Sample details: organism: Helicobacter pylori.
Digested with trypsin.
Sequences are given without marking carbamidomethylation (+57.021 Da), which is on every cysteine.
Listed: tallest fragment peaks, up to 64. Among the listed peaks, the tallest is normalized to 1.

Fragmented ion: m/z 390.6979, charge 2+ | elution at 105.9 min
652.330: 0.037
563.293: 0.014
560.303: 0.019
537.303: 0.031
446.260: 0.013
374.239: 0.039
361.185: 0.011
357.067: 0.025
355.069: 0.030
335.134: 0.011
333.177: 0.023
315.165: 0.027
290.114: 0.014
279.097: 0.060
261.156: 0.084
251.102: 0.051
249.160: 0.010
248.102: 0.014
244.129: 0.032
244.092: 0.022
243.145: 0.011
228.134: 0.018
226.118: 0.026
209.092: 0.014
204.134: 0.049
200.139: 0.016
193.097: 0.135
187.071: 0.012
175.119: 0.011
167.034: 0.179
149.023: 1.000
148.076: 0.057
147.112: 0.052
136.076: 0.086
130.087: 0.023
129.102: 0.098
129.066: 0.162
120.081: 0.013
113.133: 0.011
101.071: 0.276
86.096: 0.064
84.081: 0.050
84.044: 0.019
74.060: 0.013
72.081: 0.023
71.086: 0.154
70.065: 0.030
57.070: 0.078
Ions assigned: 147.112 [y1 +K], 261.156 [y2 +N], 374.239 [y3 +L], 537.303 [y4 +Y], 652.330 [y5 +D], 129.066 [b2 +GA], 244.092 [b3 +D], 129.102 [y1-H2O], 130.087 [y1-NH3], 243.145 [y2-H2O], 244.129 [y2-NH3], 101.071 [a2], 84.081 [K-NH3 immonium], 86.096 [L/I immonium], 136.076 [Y immonium]
Peptide call: GADYLNK
Est. probability: 98%
Modified residues: none
Molecular formula: C34H53N9O12
Monoisotopic mass: 779.3814 Da
Error: -0.2 ppm
Matched intensity: 33%
Bonds covered: 5 of 6
Precursor neutral mass: 779.381 Da